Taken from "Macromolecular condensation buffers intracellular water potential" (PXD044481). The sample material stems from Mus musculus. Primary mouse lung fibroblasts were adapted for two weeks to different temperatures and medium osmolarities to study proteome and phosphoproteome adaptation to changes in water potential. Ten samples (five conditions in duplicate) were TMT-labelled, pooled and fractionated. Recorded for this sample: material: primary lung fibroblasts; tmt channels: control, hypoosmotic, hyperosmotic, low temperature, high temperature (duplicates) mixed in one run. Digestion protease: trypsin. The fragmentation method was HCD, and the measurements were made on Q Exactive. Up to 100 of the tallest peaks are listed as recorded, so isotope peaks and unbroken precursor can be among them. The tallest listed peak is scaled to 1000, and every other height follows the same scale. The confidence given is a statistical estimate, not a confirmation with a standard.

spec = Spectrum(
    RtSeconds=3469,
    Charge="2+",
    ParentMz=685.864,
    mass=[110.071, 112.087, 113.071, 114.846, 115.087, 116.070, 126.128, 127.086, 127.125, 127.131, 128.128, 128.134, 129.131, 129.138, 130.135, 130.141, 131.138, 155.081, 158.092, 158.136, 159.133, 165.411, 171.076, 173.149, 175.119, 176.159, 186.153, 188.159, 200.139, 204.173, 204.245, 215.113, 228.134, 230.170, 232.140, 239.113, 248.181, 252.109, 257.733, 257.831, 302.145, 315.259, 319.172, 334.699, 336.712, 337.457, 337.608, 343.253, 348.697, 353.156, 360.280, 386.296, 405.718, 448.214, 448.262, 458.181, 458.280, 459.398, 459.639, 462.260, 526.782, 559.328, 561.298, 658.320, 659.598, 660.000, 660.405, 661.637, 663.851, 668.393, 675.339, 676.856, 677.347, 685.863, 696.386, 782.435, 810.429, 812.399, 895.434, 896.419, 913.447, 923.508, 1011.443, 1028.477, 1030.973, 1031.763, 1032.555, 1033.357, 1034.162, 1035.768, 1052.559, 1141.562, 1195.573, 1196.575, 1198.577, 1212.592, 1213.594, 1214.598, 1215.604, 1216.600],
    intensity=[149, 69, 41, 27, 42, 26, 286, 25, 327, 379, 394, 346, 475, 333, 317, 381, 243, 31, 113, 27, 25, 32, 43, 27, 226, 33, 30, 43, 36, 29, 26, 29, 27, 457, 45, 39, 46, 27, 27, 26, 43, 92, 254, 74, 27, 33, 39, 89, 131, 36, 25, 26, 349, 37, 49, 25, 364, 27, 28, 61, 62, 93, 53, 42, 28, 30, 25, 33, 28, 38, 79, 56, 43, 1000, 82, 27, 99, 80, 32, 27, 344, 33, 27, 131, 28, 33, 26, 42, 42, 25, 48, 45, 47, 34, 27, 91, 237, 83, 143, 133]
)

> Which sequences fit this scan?
[TMT6plex]-LDTHNLESGR
Chance of being right: 99%

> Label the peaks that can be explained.
y1 (175.119), y2 (232.140), y3 (319.172), y4 (448.214), y5 (561.298), y6 (675.339), y7 (812.399), y8 (913.447), y9 (1028.477), b1 (343.253), b2 (458.280), b3 (559.328), b4 (696.386), b5 (810.429), b5^2+ (405.718), b6 (923.508), b6^2+ (462.260), b7 (1052.559), b7^2+ (526.782), y1-NH3 (158.092), y2-NH3 (215.113), y3-NH3 (302.145), y6-NH3 (658.320), y8-H2O (895.434), y8-NH3 (896.419), y9-NH3 (1011.443), a1 (315.259), a4 (668.393), a5 (782.435), precursor-H2O^2+ (676.856), precursor-NH3^2+ (677.347), precursor^2+ (685.863), NL-CO internal (200.139), NL internal (228.134), TH internal (239.113), HN internal (252.109), THN internal (353.156), imm(H) (110.071), imm(R-NH3) (112.087), cleaved tag (230.170), tag reporter (126.128), tag reporter (127.125), tag reporter (127.131), tag reporter (128.128), tag reporter (128.134), tag reporter (129.131), tag reporter (129.138), tag reporter (130.135), tag reporter (130.141), tag reporter (131.138)

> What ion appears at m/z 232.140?
Ion y2 is the peak at m/z 232.140: the last 2 residues (GR), charge 1+.

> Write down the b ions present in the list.
b1, b2, b3, b4, b5, b6 and b7.

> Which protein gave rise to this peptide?
Semaphorin-3D (Sema3d, Q8BH34), residues 171 to 180.

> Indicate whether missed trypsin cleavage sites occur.
No site was missed.